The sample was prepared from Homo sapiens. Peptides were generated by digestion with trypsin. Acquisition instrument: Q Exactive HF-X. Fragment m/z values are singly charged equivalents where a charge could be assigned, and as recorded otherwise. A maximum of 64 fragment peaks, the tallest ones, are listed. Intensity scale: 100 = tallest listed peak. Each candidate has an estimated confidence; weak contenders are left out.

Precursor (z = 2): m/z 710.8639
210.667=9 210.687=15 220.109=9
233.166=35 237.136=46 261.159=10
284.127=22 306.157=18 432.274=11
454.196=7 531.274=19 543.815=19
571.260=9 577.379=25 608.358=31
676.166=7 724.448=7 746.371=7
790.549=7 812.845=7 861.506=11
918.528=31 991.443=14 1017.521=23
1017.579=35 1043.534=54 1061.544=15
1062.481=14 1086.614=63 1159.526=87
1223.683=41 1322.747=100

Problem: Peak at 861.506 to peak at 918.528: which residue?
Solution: The gap amounts to 57.022; the matching residue is glycine (G) at residue mass 57.021.

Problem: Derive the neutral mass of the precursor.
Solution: (m/z − 1.00728) × 2 = 1419.713 Da.

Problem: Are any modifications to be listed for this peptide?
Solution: Yes. To report: phosphorylation on S3 and a heavy SILAC label on R12.

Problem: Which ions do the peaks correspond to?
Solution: y5 577.379, y6 724.448, y7 861.506, y8 918.528, b2 237.136, y10-H3PO4 1086.614, y10-H3PO4^2 543.815, y11-H3PO4 1223.683, b3-H3PO4 306.157, b7-H3PO4 746.371

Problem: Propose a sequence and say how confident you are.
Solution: VHS(+79.97)VGHFPVSIR(+6.02)
How sure: very high

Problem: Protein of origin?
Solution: SLAIN motif-containing protein 1 (SLAIN1, Q8ND83), residues 460 to 471.

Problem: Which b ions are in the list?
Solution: b2.

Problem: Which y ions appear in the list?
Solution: y5, y6, y7 and y8.